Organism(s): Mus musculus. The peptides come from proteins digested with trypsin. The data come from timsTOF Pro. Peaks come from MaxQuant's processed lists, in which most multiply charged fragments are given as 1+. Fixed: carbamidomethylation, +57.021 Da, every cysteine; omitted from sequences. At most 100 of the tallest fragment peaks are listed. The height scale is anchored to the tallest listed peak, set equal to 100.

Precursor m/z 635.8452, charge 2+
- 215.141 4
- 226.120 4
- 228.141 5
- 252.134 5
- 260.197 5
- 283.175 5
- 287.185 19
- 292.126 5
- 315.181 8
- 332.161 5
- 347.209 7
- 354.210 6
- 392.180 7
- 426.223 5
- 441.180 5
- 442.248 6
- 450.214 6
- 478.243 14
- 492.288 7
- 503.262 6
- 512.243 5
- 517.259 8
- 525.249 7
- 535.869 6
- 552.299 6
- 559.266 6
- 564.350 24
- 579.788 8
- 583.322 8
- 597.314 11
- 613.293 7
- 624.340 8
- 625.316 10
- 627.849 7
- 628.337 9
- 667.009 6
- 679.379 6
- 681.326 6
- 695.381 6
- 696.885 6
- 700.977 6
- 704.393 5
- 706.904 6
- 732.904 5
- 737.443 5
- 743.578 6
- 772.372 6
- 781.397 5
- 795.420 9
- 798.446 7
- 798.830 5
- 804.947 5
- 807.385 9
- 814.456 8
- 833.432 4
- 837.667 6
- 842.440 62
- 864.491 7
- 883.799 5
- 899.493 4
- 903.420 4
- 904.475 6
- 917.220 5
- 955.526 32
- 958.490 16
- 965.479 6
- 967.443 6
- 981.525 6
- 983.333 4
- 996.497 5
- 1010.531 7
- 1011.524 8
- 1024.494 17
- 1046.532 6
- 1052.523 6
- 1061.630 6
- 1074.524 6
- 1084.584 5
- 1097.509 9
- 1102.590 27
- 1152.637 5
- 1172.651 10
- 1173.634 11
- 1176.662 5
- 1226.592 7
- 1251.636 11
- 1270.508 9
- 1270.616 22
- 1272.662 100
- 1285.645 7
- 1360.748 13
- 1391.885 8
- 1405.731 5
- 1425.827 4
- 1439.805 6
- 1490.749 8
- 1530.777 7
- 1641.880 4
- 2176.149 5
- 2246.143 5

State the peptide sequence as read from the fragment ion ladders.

The precursor ion at m/z 635.8452 carries charge 2+, so its neutral mass is 1269.676 Da.

y ions: C-terminus first, starting mass water plus a proton (19.018):
y 564.350: +545.332 = a gap, left open
y 679.379: +115.029 = D
y 842.440: +163.061 = Y
y 955.526: +113.086 = L/I
y 1102.590: +147.064 = F
y 1173.634: +71.044 = A
MH+ exceeds the last y ion by 97.05, corresponding to P

Together the steps give PAFLYD(545.332 Da), with each open stretch written as its mass. Mass does not tell L from I, so L stands for either.

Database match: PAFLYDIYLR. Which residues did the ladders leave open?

- IYLR: calculated 545.333, observed 545.332
Total: 1269.676 Da calculated, 1269.676 Da from the precursor.

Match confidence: 99%
Peak annotations: 564.350: y4, 679.379: y5, 842.440: y6, 955.526: y7, 965.479: b8-H2O, 1084.584: y8-H2O, 1102.590: y8, 1173.634: y9